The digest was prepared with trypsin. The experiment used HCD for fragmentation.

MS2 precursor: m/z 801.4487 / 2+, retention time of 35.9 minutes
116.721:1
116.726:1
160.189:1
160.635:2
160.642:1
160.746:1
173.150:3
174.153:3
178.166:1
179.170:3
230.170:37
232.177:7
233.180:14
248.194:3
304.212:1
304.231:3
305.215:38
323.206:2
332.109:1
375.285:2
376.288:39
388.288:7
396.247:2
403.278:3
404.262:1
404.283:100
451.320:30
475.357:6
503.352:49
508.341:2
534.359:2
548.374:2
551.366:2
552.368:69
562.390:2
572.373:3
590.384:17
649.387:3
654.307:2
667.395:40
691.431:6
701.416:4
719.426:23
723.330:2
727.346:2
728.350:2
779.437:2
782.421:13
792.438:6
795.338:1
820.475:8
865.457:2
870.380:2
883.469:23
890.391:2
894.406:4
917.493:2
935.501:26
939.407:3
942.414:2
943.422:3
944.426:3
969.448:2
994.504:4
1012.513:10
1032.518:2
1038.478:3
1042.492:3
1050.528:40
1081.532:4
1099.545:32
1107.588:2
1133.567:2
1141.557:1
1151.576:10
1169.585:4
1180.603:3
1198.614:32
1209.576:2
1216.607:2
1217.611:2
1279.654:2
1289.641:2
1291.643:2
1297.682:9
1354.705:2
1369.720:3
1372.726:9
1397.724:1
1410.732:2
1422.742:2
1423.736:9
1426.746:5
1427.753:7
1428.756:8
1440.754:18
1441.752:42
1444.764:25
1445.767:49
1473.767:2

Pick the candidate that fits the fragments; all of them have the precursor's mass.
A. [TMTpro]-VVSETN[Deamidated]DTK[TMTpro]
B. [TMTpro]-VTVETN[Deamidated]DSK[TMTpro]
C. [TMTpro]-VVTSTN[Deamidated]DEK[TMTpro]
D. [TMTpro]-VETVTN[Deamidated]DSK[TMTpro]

The answer is A, [TMTpro]-VVSETN[Deamidated]DTK[TMTpro].

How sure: 99%
Peaks accounted for:
- tag ion, 305.22
- TN[Deamidated]D internal, 332.11
- a1, 376.29
- b1, 404.28
- y1, 451.32
- a2, 475.36
- b2, 503.35
- y2-H2O, 534.36
- y2, 552.37
- a3, 562.39
- b3-H2O, 572.37
- b3, 590.38
- y3-H2O, 649.39
- y3, 667.40
- a4, 691.43
- b4-H2O, 701.42
- b4, 719.43
- y4, 782.42
- prec-H2O++, 792.44
- b5, 820.48
- y5-H2O, 865.46
- y5, 883.47
- b6-H2O, 917.49
- b6, 935.50
- y6-H2O, 994.50
- y6, 1012.51
- b7-H2O, 1032.52
- b7, 1050.53
- y7-H2O, 1081.53
- y7, 1099.55
- b8-H2O, 1133.57
- b8, 1151.58
- y8-H2O, 1180.60
- y8, 1198.61